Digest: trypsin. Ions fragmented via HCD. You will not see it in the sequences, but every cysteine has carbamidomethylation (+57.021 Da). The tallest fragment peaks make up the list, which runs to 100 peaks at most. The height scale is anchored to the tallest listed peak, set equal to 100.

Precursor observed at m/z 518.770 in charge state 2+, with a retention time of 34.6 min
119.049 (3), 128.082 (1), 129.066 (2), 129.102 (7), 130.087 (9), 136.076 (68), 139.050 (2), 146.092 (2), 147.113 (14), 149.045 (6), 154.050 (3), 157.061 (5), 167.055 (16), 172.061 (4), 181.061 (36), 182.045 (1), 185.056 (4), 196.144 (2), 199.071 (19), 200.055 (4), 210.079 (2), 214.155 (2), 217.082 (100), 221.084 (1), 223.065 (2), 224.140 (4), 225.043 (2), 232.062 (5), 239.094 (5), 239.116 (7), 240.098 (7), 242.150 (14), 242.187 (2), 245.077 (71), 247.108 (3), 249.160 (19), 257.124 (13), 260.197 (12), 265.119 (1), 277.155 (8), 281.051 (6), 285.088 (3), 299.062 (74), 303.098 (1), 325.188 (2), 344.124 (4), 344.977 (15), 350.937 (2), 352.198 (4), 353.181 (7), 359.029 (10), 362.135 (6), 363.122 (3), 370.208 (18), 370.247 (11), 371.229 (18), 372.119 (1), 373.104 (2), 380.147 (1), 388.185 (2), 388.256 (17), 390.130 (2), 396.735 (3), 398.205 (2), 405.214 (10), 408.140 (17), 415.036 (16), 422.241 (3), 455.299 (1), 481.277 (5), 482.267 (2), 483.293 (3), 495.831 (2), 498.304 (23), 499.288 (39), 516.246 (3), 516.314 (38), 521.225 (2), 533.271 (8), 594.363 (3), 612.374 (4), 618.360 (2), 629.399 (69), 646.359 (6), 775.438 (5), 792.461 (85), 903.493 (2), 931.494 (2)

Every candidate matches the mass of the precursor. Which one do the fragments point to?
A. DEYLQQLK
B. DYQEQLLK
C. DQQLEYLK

A = DEYLQQLK.

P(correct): 0.99
Fragment assignments: y1 (147.113), y2 (260.197), y3 (388.256), y4 (516.314), y5 (629.399), y6 (792.461), y6 2+ (396.735), b2 (245.077), b3 (408.140), b4 (521.225), y1-H2O (129.102), y1-NH3 (130.087), y2-H2O (242.187), y3-H2O (370.247), y3-NH3 (371.229), y4-H2O (498.304), y4-NH3 (499.288), y5-NH3 (612.374), y6-NH3 (775.438), y7-H2O (903.493), b3-H2O (390.130), a2 (217.082), a3 (380.147), internal LQ-CO (214.155), internal LQ (242.150), internal YL-CO (249.160), internal QQ (257.124), internal YL (277.155), internal LQQ (370.208), internal YLQ (405.214), internal LQQL (483.293), internal YLQQ (533.271), immonium Y (136.076)